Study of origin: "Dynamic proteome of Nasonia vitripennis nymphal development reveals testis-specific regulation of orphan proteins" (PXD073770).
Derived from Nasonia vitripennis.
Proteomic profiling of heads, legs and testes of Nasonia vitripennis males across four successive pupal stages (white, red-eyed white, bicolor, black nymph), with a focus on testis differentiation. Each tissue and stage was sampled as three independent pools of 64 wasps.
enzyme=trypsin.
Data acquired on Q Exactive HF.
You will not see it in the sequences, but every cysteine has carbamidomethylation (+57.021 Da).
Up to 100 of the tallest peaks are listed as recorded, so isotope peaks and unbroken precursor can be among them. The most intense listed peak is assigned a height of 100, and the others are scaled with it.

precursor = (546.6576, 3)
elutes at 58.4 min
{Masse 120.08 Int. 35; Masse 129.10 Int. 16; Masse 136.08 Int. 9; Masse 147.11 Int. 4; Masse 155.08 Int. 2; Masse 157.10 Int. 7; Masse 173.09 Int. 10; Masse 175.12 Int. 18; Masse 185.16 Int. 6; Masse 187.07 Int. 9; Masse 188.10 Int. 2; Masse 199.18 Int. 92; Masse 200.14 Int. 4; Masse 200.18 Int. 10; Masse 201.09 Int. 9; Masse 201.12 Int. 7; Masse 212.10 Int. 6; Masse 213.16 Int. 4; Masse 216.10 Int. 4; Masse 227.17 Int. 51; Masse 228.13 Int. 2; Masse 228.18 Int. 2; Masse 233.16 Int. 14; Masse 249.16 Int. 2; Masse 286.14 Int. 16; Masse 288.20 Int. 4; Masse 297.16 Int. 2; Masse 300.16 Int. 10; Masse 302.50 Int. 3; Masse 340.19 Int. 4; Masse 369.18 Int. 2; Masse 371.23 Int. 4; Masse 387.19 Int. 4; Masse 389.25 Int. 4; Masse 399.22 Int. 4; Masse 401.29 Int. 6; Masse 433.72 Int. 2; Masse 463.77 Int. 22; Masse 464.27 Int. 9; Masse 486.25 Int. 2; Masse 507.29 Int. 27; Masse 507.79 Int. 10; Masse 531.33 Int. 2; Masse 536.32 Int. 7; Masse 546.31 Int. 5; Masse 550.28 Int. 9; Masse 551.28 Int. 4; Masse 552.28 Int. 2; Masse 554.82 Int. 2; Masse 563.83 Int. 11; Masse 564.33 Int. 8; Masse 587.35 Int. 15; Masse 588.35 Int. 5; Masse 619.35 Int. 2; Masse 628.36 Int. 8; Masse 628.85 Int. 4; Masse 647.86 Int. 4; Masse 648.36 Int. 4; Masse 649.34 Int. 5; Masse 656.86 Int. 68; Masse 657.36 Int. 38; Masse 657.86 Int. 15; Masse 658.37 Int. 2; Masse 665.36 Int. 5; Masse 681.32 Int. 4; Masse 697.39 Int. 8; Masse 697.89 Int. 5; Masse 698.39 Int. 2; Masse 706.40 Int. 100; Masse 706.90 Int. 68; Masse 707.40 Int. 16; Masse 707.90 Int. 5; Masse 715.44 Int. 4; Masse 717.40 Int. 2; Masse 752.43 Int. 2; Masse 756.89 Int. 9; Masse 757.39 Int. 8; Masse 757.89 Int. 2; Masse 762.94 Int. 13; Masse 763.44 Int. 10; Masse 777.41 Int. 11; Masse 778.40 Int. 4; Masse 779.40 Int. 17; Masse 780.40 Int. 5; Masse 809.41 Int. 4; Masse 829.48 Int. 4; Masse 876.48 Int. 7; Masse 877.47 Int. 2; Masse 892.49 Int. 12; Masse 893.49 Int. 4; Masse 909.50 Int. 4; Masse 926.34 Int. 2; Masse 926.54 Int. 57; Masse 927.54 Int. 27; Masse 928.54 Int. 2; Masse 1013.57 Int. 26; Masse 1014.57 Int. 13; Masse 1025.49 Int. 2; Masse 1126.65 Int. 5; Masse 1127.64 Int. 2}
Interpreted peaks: 175.12 -> y1, 288.20 -> y2, 401.29 -> y3, 587.35 -> y5, 715.44 -> y6, 829.48 -> y7, 926.54 -> y8, 463.77 -> y8^2, 1013.57 -> y9, 507.29 -> y9^2, 1126.65 -> y10, 563.83 -> y10^2, 628.36 -> y11^2, 656.86 -> y12^2, 706.40 -> y13^2, 762.94 -> y14^2, 227.17 -> b2, 554.82 -> b11^2, 619.35 -> b12^2, 647.86 -> y12-H2O^2, 697.39 -> y13-H2O^2, 697.89 -> y13-NH3^2, 199.18 -> a2, 129.10 -> internal VG-CO, 157.10 -> internal VG, 185.16 -> internal LV-CO, 187.07 -> internal GE, 201.12 -> internal LS, 212.10 -> internal PN, 213.16 -> internal LV, 286.14 -> internal VGE, 300.16 -> internal GEL, 340.19 -> internal PNK, 387.19 -> internal GELS, 399.22 -> internal LVGE, 200.18 -> a2 13C, 228.18 -> b2 13C, 464.27 -> y8^2 13C, 507.79 -> y9^2 13C, 564.33 -> y10^2 13C, 588.35 -> y5 13C, 648.36 -> y12-H2O^2 13C, 657.36 -> y12^2 13C, 657.86 -> y12^2 13C2, 658.37 -> y12^2 13C3, 698.39 -> y13-NH3^2 13C, 706.90 -> y13^2 13C, 707.40 -> y13^2 13C2, 707.90 -> y13^2 13C3, 763.44 -> y14^2 13C, 927.54 -> y8 13C, 928.54 -> y8 13C2, 1014.57 -> y9 13C
First choice: LLVGELSPNKGELIR
Posterior probability: 99%
Molecular formula: C73H128N20O22 | Calculated monoisotopic mass: 1636.9512 Da | Precursor error: -0.1 ppm | Share of listed intensity explained: 77% | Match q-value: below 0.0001 | Source protein: ATP-binding cassette sub-family F member 1 (A0A7M7PZ73) | Species: Nasonia vitripennis | Measured neutral mass: 1636.951 Da
Further peaks fit a co-eluting peptide: AELNEFLTR [z=2] - 201.09 -> b2, 389.25 -> y3, 536.32 -> y4, 665.36 -> y5, 779.40 -> y6, 892.49 -> y7